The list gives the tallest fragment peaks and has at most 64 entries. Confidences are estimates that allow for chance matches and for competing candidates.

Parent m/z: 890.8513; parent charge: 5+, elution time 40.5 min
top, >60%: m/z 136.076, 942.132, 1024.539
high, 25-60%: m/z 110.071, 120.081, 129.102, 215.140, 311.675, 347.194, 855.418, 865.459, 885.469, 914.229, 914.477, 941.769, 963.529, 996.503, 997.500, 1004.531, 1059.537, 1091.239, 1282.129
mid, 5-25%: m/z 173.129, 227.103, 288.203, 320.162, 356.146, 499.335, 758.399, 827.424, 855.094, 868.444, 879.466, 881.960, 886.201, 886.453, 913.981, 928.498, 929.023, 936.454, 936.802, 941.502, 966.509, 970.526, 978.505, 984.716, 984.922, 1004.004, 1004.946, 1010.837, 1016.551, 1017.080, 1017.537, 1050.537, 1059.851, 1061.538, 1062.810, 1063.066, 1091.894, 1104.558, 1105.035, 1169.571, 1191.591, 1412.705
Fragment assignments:
120.081 → Imm-F
136.076 → Imm-Y
215.140 → a2
288.203 → y2
881.960 → b16-H2O 2+
942.132 → y25 3+
996.503 → b18-NH3 2+
1016.551 → b9-NH3
1412.705 → y25 2+
Call: EIYVFKVPGTESYLPGDINNDGKIDRNDLTSYINYTGLR
Confidence: 60%

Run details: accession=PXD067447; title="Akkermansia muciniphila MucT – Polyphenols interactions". Species sampled: Akkermansia muciniphila ATCC BAA-835. Sample conditions: strain: MucT (ATCC BAA-835); material: cells; medium: basal medium; treatment: vehicle control; time: 21 h. Peptides were produced with trypsin as the protease. Peptides were fragmented with HCD and the spectra were recorded on Orbitrap Exploris 480.